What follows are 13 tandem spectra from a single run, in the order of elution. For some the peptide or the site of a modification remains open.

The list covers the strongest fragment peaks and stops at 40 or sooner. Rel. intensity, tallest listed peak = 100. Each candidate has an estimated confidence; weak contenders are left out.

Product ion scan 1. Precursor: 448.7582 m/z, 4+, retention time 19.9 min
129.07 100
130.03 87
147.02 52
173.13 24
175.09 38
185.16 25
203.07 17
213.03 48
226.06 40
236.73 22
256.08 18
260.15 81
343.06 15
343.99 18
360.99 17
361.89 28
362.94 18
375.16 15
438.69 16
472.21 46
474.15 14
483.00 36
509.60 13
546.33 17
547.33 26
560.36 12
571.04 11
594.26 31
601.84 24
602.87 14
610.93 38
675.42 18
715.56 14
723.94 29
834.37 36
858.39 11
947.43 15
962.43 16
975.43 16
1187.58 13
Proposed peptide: TTAAPKQPRPATVPDLK via the M+1 peak
How sure: confident, 99%
Modifications: none | Bonds covered: 10 of 16
Ion assignments:
129.07	y1-H2O
147.02	y1
173.13	b4++
175.09	a2
185.16	b2-H2O
203.07	b2
236.73	y4++
256.08	b3-H2O
260.15	y2
375.16	y3
472.21	y4
483.00	y13+++
547.33	y10++
560.36	b11++
601.84	b12-H2O++
610.93	b12++
675.42	y12++
723.94	y13++

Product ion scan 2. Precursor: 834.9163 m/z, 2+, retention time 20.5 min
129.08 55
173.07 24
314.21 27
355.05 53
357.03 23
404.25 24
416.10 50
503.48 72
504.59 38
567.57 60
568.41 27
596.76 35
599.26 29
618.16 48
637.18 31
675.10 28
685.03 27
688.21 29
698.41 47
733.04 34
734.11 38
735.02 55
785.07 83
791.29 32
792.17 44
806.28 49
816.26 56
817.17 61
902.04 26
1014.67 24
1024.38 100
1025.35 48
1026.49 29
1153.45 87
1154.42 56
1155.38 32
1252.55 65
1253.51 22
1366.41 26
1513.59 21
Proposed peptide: VTTNVEYQDDVRTK via the M+1 peak
How sure: confident, 99%
Modifications: none | Bonds covered: 8 of 13
Ion assignments:
129.08	y1-H2O
173.07	a2
404.25	y3
416.10	b4
618.16	y5
734.11	y12++
785.07	y13++
1024.38	y8
1025.35	y8 iso1
1153.45	y9
1154.42	y9 iso1
1252.55	y10
1253.51	y10 iso1
1366.41	y11

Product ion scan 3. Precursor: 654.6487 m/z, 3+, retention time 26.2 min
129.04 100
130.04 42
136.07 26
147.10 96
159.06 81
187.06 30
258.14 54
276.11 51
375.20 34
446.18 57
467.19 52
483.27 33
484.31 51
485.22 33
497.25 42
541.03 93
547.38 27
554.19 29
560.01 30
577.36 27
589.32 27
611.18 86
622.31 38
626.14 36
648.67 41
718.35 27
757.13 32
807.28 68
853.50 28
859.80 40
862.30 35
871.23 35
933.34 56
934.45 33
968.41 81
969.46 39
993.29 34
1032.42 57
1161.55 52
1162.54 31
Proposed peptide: KGVHEAQGWPNMAYGTSK via the M+1 peak
How sure: confident, 98%
Modifications: none | Bonds covered: 9 of 17 | Species: Xenopus laevis
Ion assignments:
129.04	y1-H2O
136.07	imm Y
147.10	y1
159.06	imm W
276.11	b5++
446.18	b12+++
497.25	b9++
560.01	y15+++
577.36	y10++
622.31	b6
626.14	y6
757.13	y7
807.28	b8
853.50	y8-H2O
871.23	y8
968.41	y9
969.46	y9 iso1
993.29	b9

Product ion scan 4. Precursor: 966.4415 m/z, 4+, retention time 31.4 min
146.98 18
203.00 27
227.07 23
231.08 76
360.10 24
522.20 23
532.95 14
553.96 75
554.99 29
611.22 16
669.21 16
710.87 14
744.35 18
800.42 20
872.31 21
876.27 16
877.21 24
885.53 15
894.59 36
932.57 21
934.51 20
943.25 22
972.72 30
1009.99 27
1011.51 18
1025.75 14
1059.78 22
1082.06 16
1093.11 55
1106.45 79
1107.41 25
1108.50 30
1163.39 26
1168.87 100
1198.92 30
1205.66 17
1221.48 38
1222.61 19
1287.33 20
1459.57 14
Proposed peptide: TEEPETSGDGTGQAAAEPKGQEENQVDPDSYNGAVRK via the M+1 peak
How sure: fairly confident, 85%
Other possibilities: another sequence or form (doubtful, 15%)
Modifications: none | Bonds covered: 11 of 36 | Species: Xenopus laevis
Ion assignments:
146.98	y1
203.00	a2
231.08	b2
360.10	b3
553.96	y10++
611.22	y11++
669.21	b6-H2O
744.35	y20+++
894.59	y8
972.72	y28+++
1011.51	y29+++
1093.11	y32+++
1106.45	y10
1107.41	y10 iso1
1198.92	b24-H2O++ or b24-NH3++
1221.48	y11
1222.61	y11 iso1
1287.33	y24++

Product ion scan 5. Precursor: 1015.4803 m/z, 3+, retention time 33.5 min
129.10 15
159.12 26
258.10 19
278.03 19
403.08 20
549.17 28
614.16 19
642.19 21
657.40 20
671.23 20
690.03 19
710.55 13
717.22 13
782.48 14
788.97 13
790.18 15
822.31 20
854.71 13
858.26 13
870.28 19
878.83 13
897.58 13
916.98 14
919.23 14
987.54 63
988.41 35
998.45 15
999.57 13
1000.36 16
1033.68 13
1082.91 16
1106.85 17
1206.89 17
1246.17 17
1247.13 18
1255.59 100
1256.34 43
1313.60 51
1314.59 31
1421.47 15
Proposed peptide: SVAYNPPQTSHTTSQMPQGQLQNGQESK via the M+1 peak
How sure: fairly confident, 85%
Other possibilities: another sequence or form (doubtful, 15%)
Modifications: none | Bonds covered: 7 of 27 | Species: Xenopus laevis
Ion assignments:
129.10	y1-H2O
159.12	a2
258.10	b3
403.08	b4-H2O
614.16	b6-H2O
642.19	b12++
657.40	y12++
790.18	y7
998.45	b19-NH3++ or b19-H2O++
1000.36	y18++
1206.89	y22++
1246.17	y23-H2O++
1255.59	y23++
1313.60	y12
1314.59	y12 iso1

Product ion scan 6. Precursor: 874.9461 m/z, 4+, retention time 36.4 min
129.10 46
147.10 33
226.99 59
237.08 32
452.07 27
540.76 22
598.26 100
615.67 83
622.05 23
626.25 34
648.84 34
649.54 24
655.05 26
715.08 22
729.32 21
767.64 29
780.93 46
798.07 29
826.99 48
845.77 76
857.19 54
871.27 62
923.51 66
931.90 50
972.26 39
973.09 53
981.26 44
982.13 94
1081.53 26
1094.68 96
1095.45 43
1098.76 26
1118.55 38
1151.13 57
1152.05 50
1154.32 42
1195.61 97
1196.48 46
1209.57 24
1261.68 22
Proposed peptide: AVVGKQEHQRENGQDVSVPELPSGQTVIGHDGK via the M+1 peak
How sure: fairly confident, 90%
Modifications: none | Bonds covered: 7 of 32
Ion assignments:
129.10	y1-H2O
147.10	y1
598.26	y12++
622.05	b17+++
626.25	y6
655.05	y13++ or b18+++
931.90	b17++
981.26	b18++
1081.53	y11-NH3
1094.68	b20++
1098.76	y11
1151.13	b21++
1195.61	y12
1196.48	y12 iso1

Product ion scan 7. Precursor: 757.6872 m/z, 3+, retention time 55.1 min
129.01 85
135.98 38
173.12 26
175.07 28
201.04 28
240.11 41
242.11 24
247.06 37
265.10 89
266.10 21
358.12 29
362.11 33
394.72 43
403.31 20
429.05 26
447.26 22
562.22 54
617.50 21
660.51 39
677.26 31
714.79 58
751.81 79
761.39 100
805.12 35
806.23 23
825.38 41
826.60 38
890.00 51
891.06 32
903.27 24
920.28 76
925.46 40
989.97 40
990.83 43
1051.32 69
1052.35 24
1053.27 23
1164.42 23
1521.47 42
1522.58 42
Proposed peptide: EYSIEKPMEIMDQDKQMR
How sure: confident, 99%
Modifications: none | Bonds covered: 12 of 17 | Peptide ends: one end was not made by the enzyme
Ion assignments:
135.98	imm Y
175.07	y1
265.10	a2
403.31	y6++
562.22	y4
660.51	y16+++
677.26	y5
714.79	y17+++
751.81	precursor-H2O+++
761.39	y12++
805.12	y6
806.23	y6 iso1
825.38	y13++
890.00	y14++
903.27	y7-NH3
920.28	y7
989.97	y16++
1051.32	y8
1052.35	y8 iso1
1164.42	y9
1521.47	y12
1522.58	y12 iso1

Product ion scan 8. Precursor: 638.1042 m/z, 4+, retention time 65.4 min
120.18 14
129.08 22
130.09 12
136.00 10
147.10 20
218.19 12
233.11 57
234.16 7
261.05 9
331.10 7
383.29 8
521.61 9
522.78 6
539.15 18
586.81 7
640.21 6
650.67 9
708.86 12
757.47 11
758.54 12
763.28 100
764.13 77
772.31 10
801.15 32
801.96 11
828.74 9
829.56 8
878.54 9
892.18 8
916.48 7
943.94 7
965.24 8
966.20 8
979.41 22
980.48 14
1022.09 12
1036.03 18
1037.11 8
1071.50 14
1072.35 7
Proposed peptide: FIYNRVVLENEEVRAGAVSALAK via the M+1 peak
How sure: confident, 99%
Modifications: none | Bonds covered: 11 of 22
Ion assignments:
120.18	imm F
129.08	y1-H2O
136.00	imm Y
147.10	y1
218.19	y2
233.11	a2
261.05	b2
331.10	y3
521.61	y11++
586.81	y12++
650.67	y13++
763.28	y21+++ or y15-H2O++
772.31	y15++
801.15	y22+++
828.74	y16++
878.54	y17++

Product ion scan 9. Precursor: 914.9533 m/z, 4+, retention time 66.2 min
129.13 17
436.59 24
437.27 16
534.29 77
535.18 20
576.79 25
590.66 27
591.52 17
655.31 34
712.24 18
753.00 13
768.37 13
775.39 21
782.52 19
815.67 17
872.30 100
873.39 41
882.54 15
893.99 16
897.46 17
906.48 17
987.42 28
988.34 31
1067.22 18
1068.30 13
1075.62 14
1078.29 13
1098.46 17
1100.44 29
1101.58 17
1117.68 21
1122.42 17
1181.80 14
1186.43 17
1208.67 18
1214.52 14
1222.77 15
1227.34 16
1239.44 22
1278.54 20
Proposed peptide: no reliable match

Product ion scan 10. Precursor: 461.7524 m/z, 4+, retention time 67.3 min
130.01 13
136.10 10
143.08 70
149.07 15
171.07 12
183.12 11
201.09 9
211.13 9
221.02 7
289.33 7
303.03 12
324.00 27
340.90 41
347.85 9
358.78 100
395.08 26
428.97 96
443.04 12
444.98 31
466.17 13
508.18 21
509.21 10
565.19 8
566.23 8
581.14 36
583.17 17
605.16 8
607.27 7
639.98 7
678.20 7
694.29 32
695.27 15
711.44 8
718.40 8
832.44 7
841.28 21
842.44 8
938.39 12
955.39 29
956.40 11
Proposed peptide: AVADHALPLNFLDRYK via the M+1 peak
How sure: confident, 99%
Modifications: none | Bonds covered: 8 of 15
Ion assignments:
130.01	y1-NH3
136.10	imm Y
143.08	a2
171.07	b2
347.85	y5++
444.98	b9++
466.17	y3
565.19	b6
566.23	b11-H2O++ or b15+++
581.14	y4
583.17	y9++
639.98	y10++
678.20	b7
694.29	y5
695.27	y5 iso1
841.28	y6
842.44	y6 iso1
938.39	y7-NH3
955.39	y7
956.40	y7 iso1

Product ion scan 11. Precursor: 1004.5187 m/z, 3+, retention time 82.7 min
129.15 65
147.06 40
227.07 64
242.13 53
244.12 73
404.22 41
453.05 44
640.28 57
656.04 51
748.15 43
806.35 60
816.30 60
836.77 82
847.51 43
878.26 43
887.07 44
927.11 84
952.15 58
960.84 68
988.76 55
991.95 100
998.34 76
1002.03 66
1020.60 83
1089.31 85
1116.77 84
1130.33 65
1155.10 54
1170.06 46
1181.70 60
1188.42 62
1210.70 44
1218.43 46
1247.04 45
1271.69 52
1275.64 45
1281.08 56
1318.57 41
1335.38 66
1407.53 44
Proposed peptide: LQVEHTVTEEITDVDLVHAQIHVAEGK via the M+1 peak
How sure: doubtful, 35%
Other possibilities: another sequence or form (leaning, 65%)
Ion assignments:
147.06	y1
242.13	b2
404.22	y4 or b7++
640.28	y6
748.15	b13++
816.30	y15++
836.77	b22+++
952.15	y9
998.34	precursor-H2O+++
1089.31	y10
1188.42	y11
1335.38	y24++

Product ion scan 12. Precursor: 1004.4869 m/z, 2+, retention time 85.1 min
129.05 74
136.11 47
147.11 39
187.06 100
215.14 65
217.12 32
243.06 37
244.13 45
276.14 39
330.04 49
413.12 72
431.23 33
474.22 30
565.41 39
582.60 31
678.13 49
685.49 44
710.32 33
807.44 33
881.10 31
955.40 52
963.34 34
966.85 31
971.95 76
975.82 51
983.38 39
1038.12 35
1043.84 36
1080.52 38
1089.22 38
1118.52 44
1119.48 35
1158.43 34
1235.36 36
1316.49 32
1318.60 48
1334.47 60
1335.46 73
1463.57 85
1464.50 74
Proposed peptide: TLSEIESEYNYGFVVEK via the M+1 peak
How sure: confident, 99%
Modifications: none | Bonds covered: 9 of 16
Ion assignments:
129.05	y1-H2O
136.11	imm Y
147.11	y1
187.06	a2
215.14	b2
276.14	y2
413.12	b4-H2O
431.23	b4
474.22	y4
955.40	y8
1118.52	y9
1119.48	y9 iso1
1334.47	y11
1463.57	y12
1464.50	y12 iso1

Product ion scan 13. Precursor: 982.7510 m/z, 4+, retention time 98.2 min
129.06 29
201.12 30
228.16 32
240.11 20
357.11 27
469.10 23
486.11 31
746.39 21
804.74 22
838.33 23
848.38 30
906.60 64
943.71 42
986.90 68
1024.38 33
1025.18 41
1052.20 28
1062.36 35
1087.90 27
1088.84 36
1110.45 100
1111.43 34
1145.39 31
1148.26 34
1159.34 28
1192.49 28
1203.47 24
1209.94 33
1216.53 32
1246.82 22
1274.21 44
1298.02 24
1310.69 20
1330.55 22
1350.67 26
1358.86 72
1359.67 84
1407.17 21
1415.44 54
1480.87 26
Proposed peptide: LNEEIGSLLELGLQQDNVEHSPNPALEQLRAENEK via the M+1 peak
How sure: fairly confident, 85%
Other possibilities: another sequence or form (doubtful, 15%)
Modifications: none | Bonds covered: 15 of 34 | Species: Xenopus laevis
Ion assignments:
129.06	y1-H2O
228.16	b2
357.11	b3
469.10	b4-NH3
486.11	b4
746.39	y6
804.74	y14++
838.33	b8-H2O
848.38	y15++
906.60	y24+++
986.90	y26+++
1062.36	y28+++
1087.90	y19++
1110.45	y30+++
1145.39	y20++
1148.26	y31+++
1209.94	y21++
1330.55	y23++
1358.86	y24++
1415.44	y25++

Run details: The sample material stems from Xenopus laevis. Sample details: material: egg extract; extract: biotinylated H3.3 N-terminal tail peptide pull-down, streptavidin beads. Enzyme: trypsin. These are HCD spectra acquired on Orbitrap Fusion. Fragment m/z values are accurate only to about 0.5.